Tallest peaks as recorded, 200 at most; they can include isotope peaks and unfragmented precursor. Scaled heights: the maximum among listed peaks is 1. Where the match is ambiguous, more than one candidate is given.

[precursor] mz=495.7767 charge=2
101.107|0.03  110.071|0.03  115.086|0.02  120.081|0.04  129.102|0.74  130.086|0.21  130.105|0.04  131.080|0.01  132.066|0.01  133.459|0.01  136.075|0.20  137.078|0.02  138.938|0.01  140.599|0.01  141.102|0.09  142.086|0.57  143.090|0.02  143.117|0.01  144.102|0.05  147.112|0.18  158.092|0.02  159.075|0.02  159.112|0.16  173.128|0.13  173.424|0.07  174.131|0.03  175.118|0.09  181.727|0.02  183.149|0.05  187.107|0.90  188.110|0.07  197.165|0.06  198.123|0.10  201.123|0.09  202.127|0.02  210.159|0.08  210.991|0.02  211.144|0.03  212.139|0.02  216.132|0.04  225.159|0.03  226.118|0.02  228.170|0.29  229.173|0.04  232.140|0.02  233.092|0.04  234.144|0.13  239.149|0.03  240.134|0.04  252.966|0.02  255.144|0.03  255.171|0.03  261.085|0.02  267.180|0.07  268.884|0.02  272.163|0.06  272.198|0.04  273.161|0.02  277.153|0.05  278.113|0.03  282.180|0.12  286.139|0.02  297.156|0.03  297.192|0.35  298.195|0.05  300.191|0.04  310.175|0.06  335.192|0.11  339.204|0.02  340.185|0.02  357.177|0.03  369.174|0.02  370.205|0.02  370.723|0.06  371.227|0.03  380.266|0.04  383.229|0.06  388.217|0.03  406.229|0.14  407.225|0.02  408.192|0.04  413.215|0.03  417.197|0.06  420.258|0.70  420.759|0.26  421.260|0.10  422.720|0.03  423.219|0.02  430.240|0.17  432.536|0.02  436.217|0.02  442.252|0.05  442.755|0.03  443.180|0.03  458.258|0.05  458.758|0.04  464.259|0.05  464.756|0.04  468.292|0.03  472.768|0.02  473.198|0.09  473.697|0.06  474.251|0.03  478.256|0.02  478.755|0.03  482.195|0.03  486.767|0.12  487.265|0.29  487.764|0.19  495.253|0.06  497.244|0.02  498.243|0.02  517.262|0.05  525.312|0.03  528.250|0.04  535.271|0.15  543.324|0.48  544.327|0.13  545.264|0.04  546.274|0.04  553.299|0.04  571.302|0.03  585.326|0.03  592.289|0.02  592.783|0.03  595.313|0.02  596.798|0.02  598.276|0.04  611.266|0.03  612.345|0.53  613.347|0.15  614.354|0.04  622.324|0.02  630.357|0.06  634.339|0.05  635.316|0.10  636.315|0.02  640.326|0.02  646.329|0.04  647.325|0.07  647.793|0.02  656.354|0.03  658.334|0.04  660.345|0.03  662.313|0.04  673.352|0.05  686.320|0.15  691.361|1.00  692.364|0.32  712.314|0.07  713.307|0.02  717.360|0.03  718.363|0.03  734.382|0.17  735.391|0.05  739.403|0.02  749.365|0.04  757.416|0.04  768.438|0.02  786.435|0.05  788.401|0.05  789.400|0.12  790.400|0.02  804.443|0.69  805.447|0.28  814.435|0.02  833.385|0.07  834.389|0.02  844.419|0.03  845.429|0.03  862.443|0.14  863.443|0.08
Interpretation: K[+58.0055]LGVEATSK, probability 0.75
Precursor neutral mass: 989.539 Da
Peak annotations: 691.361 is y7, 129.102 is y1-H2O, 804.443 is y8, 692.364 is y7 isotope, 487.265 is parent-NH3++, 805.447 is y8 isotope, 130.086 is y1-NH3, 487.764 is parent-NH3++ isotope, 147.112 is y1, 159.112 is a1, 535.271 is y5, 406.229 is y4, 234.144 is y2, 486.767 is parent-H2O++, 282.180 is b2-H2O, 335.192 is y3, 517.262 is y5-H2O, 634.339 is y6, 786.435 is y8-H2O, 673.352 is y7-H2O, 300.191 is b2, 272.198 is a2, 130.105 is y1-H2O isotope, 216.132 is y2-H2O, 357.177 is int. GVEA, 585.326 is b5, 422.720 is b8++, 388.217 is y4-H2O, 656.354 is b6, 101.107 is immonium K, 286.139 is int. GVE, 423.219 is b8++ isotope, 339.204 is b3-H2O, 739.403 is b7-H2O, 340.185 is b3-NH3, 370.205 is b7-H2O++

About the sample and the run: Conditions of this sample: material: cell lysate; treatment: vehicle (DMSO); time: 4 h. Protein digestion was performed with trypsin. The mass spectrometer used for acquisition was Orbitrap Fusion.